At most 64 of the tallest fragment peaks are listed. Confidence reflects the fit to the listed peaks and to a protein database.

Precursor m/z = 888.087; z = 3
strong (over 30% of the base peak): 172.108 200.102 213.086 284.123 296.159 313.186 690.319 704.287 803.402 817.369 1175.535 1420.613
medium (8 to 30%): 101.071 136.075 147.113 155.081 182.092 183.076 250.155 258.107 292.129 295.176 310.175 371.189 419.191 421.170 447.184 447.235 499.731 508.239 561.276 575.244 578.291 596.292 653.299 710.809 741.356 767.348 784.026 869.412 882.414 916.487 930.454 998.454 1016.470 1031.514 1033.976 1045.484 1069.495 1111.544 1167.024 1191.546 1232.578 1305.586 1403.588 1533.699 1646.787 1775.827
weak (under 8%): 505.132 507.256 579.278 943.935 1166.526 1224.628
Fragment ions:
- y1 +K, 147.11
- y2 +Y, 310.18
- y3 +H, 447.24
- y4 +N, 561.28
- y5 +E, 690.32
- y6 +L, 803.40
- y7 +I, 916.49
- y8 +D, 1031.51
- y9 +C(cam), 1191.55
- y10 +N, 1305.59
- y10^2+, 653.30
- y11 +D, 1420.61
- y11^2+, 710.81
- y12 +I, 1533.70
- y12^2+, 767.35
- y13 +L, 1646.79
- y14 +E, 1775.83
- y16^2+ +YQ, 1033.98
- y17^2+ +A, 1069.50
- y19^2+ +PD, 1175.54
- y19^3+, 784.03
- b2 +QA, 200.10
- b3 +L, 313.19
- b9, 1016.47
- y11-17, 1403.59
- y15-17^2+, 943.94
- y19-18^2+, 1166.53
- y19-17^2+, 1167.02
- b2-18, 182.09
- b2-17, 183.08
- b3-18, 295.18
- b3-17, 296.16
- b5-18, 507.26
- b5-17, 508.24
- b6-18, 578.29
- b6-17, 579.28
- b7-18, 741.36
- b8-18, 869.41
- b9-18, 998.45
- b10-18, 1111.54
- b11-18, 1224.63
- a1, 101.07
- a2, 172.11
- precursor-17^3+, 882.41
- PD internal, 213.09
- QE internal, 258.11
- PDA internal, 284.12
- YQ internal, 292.13
- QEL internal, 371.19
- YQE internal, 421.17
- PDAY internal, 447.18
- DNC(cam)D internal, 505.13
- PDAYQ internal, 575.24
- PDAYQE internal, 704.29
- imm(Y), 136.08
Peptide: QALPDAYQELIDNC(cam)DILENHYK
Match confidence: very high, 99%
Runners-up: none found
PTMs: carbamidomethylation on C14; Molecular formula: C116H176N30O40S; Calculated mass: 2661.2381 Da; Share of listed intensity explained: 89%; Cleavages seen: 18 of 21; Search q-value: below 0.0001; Observed mass: 2661.239 Da

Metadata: Organism(s): Marchantia polymorpha. Proteins were cut into peptides with trypsin. The instrument was Q Exactive Plus, and the fragmentation method was HCD.